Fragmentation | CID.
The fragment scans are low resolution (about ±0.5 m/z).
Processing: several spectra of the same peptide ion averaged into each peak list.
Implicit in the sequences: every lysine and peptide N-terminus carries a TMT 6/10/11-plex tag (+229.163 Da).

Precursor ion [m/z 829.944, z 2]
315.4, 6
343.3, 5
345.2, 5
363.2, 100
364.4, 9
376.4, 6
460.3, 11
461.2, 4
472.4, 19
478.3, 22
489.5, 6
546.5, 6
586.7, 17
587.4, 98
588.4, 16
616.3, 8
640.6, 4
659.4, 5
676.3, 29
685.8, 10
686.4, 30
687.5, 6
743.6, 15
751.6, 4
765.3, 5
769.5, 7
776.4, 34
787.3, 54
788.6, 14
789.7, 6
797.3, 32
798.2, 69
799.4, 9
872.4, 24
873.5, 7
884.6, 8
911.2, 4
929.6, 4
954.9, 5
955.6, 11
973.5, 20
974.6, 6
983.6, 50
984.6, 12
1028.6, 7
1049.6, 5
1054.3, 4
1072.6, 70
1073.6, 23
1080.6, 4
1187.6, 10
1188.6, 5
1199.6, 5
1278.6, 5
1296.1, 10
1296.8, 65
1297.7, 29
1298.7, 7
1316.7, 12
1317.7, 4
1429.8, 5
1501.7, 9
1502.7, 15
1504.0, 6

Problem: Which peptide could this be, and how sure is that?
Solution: IEDVTPVPTDSTR (very high)

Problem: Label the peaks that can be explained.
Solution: 315.4 is a1+; 343.3 is b1+; 345.2 is y3-H2O+; 363.2 is y3+; 364.4 is y3+ iso1; 460.3 is y4-H2O+; 472.4 is b2+; 478.3 is y4+; 587.4 is b3+; 588.4 is b3+ iso1; 676.3 is y6+; 686.4 is b4+; 687.5 is b4+ iso1; 769.5 is b5-H2O+; 787.3 is b5+; 872.4 is y8+; 873.5 is y8+ iso1; 884.6 is b6+; 955.6 is a7+; 973.5 is y9+; 974.6 is y9+ iso1; 983.6 is b7+; 984.6 is b7+ iso1; 1072.6 is y10+; 1073.6 is y10+ iso1; 1080.6 is b8+; 1187.6 is y11+; 1188.6 is y11+ iso1; 1278.6 is b10-H2O+; 1296.8 is b10+; 1297.7 is b10+ iso1; 1316.7 is y12+; 1317.7 is y12+ iso1

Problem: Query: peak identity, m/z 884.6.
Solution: The peak at m/z 884.6 is b6+: the first 6 residues (IEDVTP), charge 1+.

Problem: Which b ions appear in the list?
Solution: b1, b2, b3, b4, b5, b6, b7, b8 and b10.